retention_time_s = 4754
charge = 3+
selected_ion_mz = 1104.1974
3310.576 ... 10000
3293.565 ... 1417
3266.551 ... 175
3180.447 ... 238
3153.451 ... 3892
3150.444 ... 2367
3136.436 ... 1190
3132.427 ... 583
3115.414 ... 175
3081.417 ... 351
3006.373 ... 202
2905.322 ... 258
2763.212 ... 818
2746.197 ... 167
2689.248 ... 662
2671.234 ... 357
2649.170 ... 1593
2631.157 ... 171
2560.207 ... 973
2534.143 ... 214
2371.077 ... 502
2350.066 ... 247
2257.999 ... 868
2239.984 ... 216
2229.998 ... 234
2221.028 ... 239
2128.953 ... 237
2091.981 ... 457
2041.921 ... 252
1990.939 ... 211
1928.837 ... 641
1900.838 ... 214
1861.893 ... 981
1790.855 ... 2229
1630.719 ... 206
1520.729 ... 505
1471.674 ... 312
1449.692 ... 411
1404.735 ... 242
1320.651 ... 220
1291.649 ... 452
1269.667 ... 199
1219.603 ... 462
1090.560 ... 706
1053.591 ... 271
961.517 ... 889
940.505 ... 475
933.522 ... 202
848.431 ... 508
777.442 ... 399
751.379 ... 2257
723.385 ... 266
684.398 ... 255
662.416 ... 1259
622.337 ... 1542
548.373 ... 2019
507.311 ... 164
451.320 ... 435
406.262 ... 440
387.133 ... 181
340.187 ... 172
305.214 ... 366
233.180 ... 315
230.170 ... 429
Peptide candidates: {"[+304.2071]-TTDEPIEETEAPC[+57.0215]EISELYDNPK[+304.2071] with a sodium ion in place of a proton (+21.982 Da); the site is not settled": "high, 90%"}
Species: Rattus norvegicus | Measured neutral mass: 3309.570 Da
What each peak is: {"451.32": "y1 +K[+304.2071]", "548.37": "y2 +P", "662.42": "y3 +N", "777.44": "y4 +D", "940.51": "y5 +Y", "1053.59": "y6 +L", "1269.67": "y8 +SE", "1790.86": "y12", "1861.89": "y13 +A", "1990.94": "y14 +E", "2091.98": "y15 +T", "2221.03": "y16 +E", "2350.07": "y17 +E", "2560.21": "y19 +PI", "2689.25": "y20 +E", "2905.32": "y22 +TD", "406.26": "b1 +[+304.2071]-T", "507.31": "b2 +T", "622.34": "b3 +D", "751.38": "b4 +E", "848.43": "b5 +P", "961.52": "b6 +I", "1090.56": "b7 +E", "1219.60": "b8 +E", "1320.65": "b9 +T", "1449.69": "b10 +E", "1520.73": "b11 +A", "1928.84": "b14 +PC[+57.0215]E[+21.9819]", "2041.92": "b15 +I", "2128.95": "b16 +S", "2258.00": "b17 +E", "2371.08": "b18 +L", "2534.14": "b19 +Y", "2649.17": "b20 +D", "2763.21": "b21 +N", "2671.23": "y20-H2O", "2239.98": "b17-H2O", "2631.16": "b20-H2O", "2746.20": "b21-NH3", "723.39": "a4", "933.52": "a6", "1900.84": "a14", "2230.00": "a17", "3310.58": "parent", "340.19": "internal EPI", "305.21": "cleaved tag"}

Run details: Species of origin: Rattus norvegicus. Conditions of this sample: material: hippocampus; time: aged (70 weeks old at start); tmt mix: ethanol gavage and water gavage rats; fraction: 4. Cleaved with trypsin. MS instrument: Q Exactive HF.